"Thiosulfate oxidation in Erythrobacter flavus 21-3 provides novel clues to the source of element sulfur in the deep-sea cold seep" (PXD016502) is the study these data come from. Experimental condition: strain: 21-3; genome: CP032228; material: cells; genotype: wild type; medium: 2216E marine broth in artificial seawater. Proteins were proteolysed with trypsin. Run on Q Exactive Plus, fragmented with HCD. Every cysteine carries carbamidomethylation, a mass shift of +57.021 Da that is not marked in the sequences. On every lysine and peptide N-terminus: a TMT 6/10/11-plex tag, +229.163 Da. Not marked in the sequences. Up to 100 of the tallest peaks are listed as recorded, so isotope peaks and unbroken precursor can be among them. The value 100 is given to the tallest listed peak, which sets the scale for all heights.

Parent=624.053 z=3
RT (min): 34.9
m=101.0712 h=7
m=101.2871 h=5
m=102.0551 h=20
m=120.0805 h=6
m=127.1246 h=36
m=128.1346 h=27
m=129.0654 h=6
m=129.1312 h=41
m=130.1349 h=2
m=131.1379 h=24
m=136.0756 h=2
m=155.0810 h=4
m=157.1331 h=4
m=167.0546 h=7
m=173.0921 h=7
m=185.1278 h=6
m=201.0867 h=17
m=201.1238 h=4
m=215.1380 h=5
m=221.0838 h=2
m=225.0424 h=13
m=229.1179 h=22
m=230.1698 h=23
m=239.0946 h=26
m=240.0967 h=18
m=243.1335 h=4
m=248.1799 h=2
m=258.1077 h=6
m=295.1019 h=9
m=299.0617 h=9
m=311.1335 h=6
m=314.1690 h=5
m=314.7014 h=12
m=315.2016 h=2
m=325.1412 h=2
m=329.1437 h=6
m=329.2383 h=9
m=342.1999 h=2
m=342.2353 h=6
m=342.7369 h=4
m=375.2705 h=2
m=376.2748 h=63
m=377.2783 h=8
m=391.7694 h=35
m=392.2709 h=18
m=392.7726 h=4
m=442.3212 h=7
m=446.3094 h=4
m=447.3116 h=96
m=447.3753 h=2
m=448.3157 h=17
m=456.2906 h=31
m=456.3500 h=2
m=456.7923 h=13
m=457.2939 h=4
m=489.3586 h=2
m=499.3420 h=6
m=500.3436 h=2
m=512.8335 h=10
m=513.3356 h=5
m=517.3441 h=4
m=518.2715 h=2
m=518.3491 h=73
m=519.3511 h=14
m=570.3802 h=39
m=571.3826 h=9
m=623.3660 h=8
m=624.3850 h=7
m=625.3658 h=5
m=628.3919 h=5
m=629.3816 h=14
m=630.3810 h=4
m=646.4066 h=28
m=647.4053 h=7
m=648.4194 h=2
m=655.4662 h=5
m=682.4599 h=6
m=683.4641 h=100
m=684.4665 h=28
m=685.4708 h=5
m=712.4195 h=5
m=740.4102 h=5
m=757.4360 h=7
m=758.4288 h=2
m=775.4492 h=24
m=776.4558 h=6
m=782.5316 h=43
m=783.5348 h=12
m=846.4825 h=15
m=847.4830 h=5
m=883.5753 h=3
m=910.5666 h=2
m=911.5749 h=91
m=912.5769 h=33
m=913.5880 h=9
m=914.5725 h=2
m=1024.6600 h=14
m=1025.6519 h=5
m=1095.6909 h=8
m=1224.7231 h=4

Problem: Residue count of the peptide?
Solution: Residue count: 14.

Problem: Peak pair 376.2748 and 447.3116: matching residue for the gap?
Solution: Between the peaks lies a gap of 71.0368, matching alanine (A), for which the residue mass is 71.0371.

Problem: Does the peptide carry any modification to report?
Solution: None.

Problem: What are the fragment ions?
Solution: 101.07 [immonium Q], 102.06 [immonium E], 127.12 [reporter ion], 128.13 [reporter ion], 129.07 [GA internal], 129.13 [reporter ion], 130.13 [reporter ion], 131.14 [reporter ion], 157.13 [AI-CO internal], 173.09 [AE-CO internal], 185.13 [AI internal], 201.09 [AE internal], 201.12 [VE-CO internal], 215.14 [EL-CO internal], 229.12 [VE internal], 230.17 [tag ion], 240.10 [EQ-H2O internal], 243.13 [EL internal], 258.11 [EQ internal], 311.13 [AEQ-H2O internal], 314.17 [ELA internal], 329.14 [AEQ internal], 329.24 [b(1)], 342.20 [IVE internal], 376.27 [y(1)], 377.28 [y(1) 13C], 442.32 [b(2)], 447.31 [y(2)], 448.32 [y(2) 13C], 499.34 [b(3)], 500.34 [b(3) 13C], 518.35 [y(3)], 519.35 [y(3) 13C], 570.38 [b(4)], 571.38 [b(4) 13C], 628.39 [y(4)-H2O], 629.38 [y(4)-NH3], 630.38 [y(4)-NH3 13C], 646.41 [y(4)], 647.41 [y(4) 13C], 655.47 [a(5)], 683.46 [b(5)], 684.47 [b(5) 13C], 685.47 [b(5) 13C2], 757.44 [y(5)-H2O], 758.43 [y(5)-NH3], 775.45 [y(5)], 776.46 [y(5) 13C], 782.53 [b(6)], 783.53 [b(6) 13C], 846.48 [y(6)], 847.48 [y(6) 13C], 883.58 [a(7)], 911.57 [b(7)], 912.58 [b(7) 13C], 913.59 [b(7) 13C2], 1024.66 [b(8)], 1095.69 [b(9)]

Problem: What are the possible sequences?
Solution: VIGAIVELAEQAAK
Probability: 99%

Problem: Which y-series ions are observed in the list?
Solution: y1, y2, y3, y4, y5 and y6.

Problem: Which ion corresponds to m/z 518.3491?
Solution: The signal at m/z 518.3491 corresponds to y(3), namely the last 3 residues (AAK), charge 1+.